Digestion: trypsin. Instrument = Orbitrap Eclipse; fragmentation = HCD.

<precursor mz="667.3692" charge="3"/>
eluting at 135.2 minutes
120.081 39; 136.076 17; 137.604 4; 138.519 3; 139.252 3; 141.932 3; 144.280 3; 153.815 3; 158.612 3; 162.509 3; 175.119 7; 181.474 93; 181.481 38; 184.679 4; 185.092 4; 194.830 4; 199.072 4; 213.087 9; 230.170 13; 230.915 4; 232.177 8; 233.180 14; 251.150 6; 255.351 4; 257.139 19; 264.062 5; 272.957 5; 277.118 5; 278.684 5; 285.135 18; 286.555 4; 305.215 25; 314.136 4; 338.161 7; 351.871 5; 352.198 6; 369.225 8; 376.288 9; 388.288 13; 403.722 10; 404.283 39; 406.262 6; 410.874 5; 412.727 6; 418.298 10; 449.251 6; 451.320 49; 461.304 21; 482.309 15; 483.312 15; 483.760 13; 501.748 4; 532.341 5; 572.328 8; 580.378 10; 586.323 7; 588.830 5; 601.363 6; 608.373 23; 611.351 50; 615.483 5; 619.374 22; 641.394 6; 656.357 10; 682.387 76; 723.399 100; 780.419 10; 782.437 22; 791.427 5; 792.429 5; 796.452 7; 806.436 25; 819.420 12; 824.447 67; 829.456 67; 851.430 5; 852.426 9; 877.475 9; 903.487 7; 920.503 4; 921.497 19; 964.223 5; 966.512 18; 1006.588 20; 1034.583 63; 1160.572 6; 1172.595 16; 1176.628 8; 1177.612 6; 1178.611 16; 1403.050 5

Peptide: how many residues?
Length: 12 residues.

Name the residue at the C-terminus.
Lysine, K.

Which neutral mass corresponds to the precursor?
1999.086 Da, calculated as (m/z − 1.00728) × 3.

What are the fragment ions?
y1 +K[TMTpro]	451.320
y2 +C[Carbamidomethyl]	611.351
y3 +A	682.387
y4 +F	829.456
y5 +H	966.512
y5 2+	483.760
y7 2+ +PL	588.830
b1 +[TMTpro]-V	404.283
b2 +G	461.304
b3 +F	608.373
b4 +D	723.399
b5 +T	824.447
b6 +P	921.497
b7 +L	1034.583
b8 2+ +H	586.323
b5-H2O	806.436
b6-H2O	903.487
a1	376.288
a3	580.378
a5	796.452
a7	1006.588
internal LH	251.150
internal HF-CO	257.139
internal HF	285.135
internal DTP	314.136
internal TPLH	449.251
imm. F	120.081
tag ion	305.215

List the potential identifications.
[TMTpro]-VGFDTPLHFAC[Carbamidomethyl]K[TMTpro]
Match confidence: 0.99

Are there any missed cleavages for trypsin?
Zero.

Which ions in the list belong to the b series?
b1, b2, b3, b4, b5, b6, b7 and b8.